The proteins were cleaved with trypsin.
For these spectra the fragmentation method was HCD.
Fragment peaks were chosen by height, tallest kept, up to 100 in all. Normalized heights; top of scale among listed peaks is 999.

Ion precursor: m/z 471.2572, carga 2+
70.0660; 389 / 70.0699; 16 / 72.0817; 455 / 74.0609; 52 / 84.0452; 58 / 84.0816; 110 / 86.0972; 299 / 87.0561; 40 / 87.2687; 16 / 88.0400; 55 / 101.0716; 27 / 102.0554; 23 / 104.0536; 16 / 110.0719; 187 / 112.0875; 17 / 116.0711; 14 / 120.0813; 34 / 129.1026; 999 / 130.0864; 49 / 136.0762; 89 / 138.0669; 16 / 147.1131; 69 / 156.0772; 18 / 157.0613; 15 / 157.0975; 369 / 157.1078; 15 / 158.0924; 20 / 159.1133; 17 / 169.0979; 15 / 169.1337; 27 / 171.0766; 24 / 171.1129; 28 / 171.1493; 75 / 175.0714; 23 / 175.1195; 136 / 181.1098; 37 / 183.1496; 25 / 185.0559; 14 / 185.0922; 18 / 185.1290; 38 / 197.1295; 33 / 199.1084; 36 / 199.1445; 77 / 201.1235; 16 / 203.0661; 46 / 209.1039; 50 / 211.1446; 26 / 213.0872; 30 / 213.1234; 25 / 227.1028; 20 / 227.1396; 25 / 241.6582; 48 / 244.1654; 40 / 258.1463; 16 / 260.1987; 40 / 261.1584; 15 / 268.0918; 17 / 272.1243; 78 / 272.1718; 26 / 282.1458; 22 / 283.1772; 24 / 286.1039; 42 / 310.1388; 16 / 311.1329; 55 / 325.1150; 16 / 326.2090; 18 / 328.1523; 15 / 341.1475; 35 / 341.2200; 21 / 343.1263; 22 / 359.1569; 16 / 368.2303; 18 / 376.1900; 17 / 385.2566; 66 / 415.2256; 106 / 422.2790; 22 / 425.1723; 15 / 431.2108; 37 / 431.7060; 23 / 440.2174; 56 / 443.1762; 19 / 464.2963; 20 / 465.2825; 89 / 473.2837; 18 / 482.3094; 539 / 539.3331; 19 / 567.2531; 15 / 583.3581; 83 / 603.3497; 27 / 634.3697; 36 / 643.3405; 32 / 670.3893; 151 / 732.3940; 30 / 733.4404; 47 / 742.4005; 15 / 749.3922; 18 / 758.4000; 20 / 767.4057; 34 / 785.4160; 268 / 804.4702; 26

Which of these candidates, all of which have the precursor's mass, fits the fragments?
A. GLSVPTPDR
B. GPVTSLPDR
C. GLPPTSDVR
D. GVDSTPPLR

D: GVDSTPPLR. Tally of matched b and y ions: 4 for A, 2 for B, 3 for C and 10 for D.

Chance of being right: 99%
Annotation: 129.1026 [a2], 482.3094 [y4], 72.0817 [V immonium], 70.0660 [P immonium], 157.0975 [b2], 86.0972 [L/I immonium], 785.4160 [y7], 670.3893 [y6], 175.1195 [y1], 465.2825 [y4-NH3], 583.3581 [y5], 272.1243 [b3], 385.2566 [y3], 88.0400 [D immonium], 74.0609 [T immonium], 241.6582 [y4++], 203.0661 [internal DS], 199.1084 [internal TP], 341.1475 [b4-H2O], 171.1129 [internal TP-CO], 211.1446 [internal PL], 183.1496 [internal PL-CO], 283.1772 [y5-H2O++], 175.0714 [internal DS-CO], 158.0924 [y1-NH3], 464.2963 [y4-H2O], 368.2303 [y3-NH3], 112.0875 [R-NH3 immonium], 359.1569 [b4], 157.1078 [y1-H2O], 185.0559 [internal DS-H2O]